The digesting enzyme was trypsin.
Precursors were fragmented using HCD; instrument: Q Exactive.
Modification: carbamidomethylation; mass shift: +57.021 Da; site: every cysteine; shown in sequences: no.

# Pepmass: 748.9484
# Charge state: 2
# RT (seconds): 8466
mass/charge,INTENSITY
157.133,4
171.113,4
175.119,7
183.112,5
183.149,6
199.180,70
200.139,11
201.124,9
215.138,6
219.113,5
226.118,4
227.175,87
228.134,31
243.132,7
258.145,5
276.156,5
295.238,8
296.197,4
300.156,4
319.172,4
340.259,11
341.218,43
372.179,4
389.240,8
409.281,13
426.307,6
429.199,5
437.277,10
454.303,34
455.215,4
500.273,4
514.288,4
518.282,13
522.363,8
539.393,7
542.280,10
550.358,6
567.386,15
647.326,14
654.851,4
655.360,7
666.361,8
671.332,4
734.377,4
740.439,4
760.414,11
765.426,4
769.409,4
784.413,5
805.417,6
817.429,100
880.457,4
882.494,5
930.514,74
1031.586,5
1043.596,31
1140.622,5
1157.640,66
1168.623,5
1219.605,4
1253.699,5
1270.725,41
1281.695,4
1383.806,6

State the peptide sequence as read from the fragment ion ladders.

From precursor m/z 748.9484 and charge 2+, the neutral mass comes to 1495.882 Da.

From a start of water plus a proton (19.018), the y ions read from the C-terminal end:
y2 276.156: +257.138 = a gap, perhaps E + K, or R + T
y3 389.240: +113.084 = L/I
y4 518.282: +129.042 = E
y5 647.326: +129.044 = E
y6 760.414: +113.088 = L/I
y7 817.429: +57.015 = G
y8 930.514: +113.085 = L/I
y9 1043.596: +113.082 = L/I
y10 1157.640: +114.044 = N
y11 1270.725: +113.085 = L/I
y12 1383.806: +113.081 = L/I
Subtracting the last y ion from MH+: 113.08 = L/I

The b-ion series, read from the N-terminus, with a start of 1.007 (one proton):
b2 227.175: +226.168 = a gap consistent with L/I + L/I
b3 340.259: +113.084 = L/I
b4 454.303: +114.044 = N
b5 567.386: +113.083 = L/I

From these steps alone: LLLNLLGLEEL(257.138 Da). Leu and Ile weigh the same, so both are written L.

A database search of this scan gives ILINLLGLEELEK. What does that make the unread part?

257.138 Da is EK, whose residues add up to 257.138.
Whole peptide: calculated 1495.886 Da, measured 1495.882.

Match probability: 99%
Peak identities:
276.156	y2
389.240	y3
518.282	y4
647.326	y5
760.414	y6
817.429	y7
930.514	y8
1043.596	y9
1157.640	y10
1270.725	y11
1383.806	y12
227.175	b2
340.259	b3
454.303	b4
567.386	b5
258.145	y2-H2O
500.273	y4-H2O
1140.622	y10-NH3
1253.699	y11-NH3
437.277	b4-NH3
550.358	b5-NH3
199.180	a2
426.307	a4
539.393	a5
740.439	precursor-NH3 2+
171.113	internal LG
200.139	internal IN-CO
215.138	internal LE-CO
228.134	internal IN
243.132	internal LE
300.156	internal GLE
341.218	internal LIN
372.179	internal LEE
429.199	internal GLEE